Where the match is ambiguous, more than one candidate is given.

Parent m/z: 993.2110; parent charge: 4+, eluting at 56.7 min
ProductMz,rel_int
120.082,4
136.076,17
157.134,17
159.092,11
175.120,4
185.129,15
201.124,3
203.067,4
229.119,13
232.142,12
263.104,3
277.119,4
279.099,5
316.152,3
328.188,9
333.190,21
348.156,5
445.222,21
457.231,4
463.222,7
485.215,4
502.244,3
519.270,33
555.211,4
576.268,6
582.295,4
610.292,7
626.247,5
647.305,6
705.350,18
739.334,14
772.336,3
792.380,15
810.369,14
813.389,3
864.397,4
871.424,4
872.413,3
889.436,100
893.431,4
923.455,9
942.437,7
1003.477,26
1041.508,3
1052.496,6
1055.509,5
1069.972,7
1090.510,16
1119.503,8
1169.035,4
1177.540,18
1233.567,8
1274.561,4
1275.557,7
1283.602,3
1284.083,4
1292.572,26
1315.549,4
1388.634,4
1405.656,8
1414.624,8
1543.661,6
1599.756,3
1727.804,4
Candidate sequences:
- ALYDFEALEDDELGFHSGEVVEVLDSSNPSWWTGR (0.99)
Modified residues: none; Theoretical neutral mass: 3968.8017 Da; Source protein: GRB2-related adapter protein 2 (GRAP2, O75791); Protein positions: 278-312; Protein's organism: Homo sapiens; Precursor neutral mass: 3968.815 Da; Stretches of unproven order: A1-L2, Y3-D4, D10-E19
Peak annotations: 175.120 = y1, 232.142 = y2, 333.190 = y3, 519.270 = y4, 705.350 = y5, 792.380 = y6, 889.436 = y7, 445.222 = y7²⁺, 1003.477 = y8, 502.244 = y8²⁺, 1090.510 = y9, 1177.540 = y10, 1292.572 = y11, 1405.656 = y12, 185.129 = b2, 463.222 = b4, 610.292 = b5, 739.334 = b6, 810.369 = b7, 923.455 = b8, 1052.496 = b9, 1069.972 = b19²⁺, 1119.503 = b20²⁺, 1169.035 = b21²⁺, 1233.567 = b22²⁺, 871.424 = y7-H2O, 872.413 = y7-NH3, 1274.561 = y11-H2O, 1388.634 = y12-NH3, 157.134 = a2, 582.295 = a5, 201.124 = internal-EV-CO, 203.067 = internal-DS, 229.119 = internal-EV, 263.104 = internal-DF, 277.119 = internal-FE, 279.099 = internal-YD, 316.152 = internal-LDS, 328.188 = internal-EVV, 348.156 = internal-FEA, 457.231 = internal-EVVE, 485.215 = internal-NPSW, 555.211 = internal-YDFE, 120.082 = imm. F, 136.076 = imm. Y, 159.092 = imm. W

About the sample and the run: Species of origin: Homo sapiens. The protein sample was treated with trypsin for digestion. How were the ions fragmented? By HCD.